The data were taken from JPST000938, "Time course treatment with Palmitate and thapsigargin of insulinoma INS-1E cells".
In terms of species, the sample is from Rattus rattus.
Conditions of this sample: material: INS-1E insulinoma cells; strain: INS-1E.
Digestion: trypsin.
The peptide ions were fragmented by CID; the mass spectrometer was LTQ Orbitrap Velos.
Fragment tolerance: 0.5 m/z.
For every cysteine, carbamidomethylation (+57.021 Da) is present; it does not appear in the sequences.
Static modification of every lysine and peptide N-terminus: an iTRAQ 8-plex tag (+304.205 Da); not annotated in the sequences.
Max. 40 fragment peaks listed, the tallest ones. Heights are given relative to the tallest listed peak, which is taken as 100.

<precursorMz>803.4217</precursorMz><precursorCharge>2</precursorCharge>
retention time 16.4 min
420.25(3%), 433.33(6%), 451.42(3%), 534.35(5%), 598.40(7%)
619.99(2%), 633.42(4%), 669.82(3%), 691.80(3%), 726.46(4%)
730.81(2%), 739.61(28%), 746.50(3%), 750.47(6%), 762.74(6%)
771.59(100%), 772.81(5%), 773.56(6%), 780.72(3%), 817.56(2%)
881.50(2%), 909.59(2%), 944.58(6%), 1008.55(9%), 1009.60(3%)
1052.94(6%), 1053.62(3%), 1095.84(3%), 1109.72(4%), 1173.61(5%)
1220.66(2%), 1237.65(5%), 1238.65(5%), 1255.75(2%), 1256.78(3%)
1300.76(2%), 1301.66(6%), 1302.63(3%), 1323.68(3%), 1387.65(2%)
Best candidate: QAEIM[+15.9949]DM[+15.9949]K
Estimated confidence: highly likely, 90%
PTMs: oxidation on M5 and oxidation on M7; Elemental formula: C53[13C]14H116N16[15N]2O22S2; Theoretical neutral mass: 1604.8363 Da; Mass error: -4.7 ppm; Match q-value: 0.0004; Neutral mass: 1604.829 Da; Residues whose order the peaks leave open: A2-E3, M5-D6
Peak identities:
b6	1008.55
y2	598.40
y7	1173.61
b3	633.42
b4	746.50
b6 isotope	1009.60
y1	451.42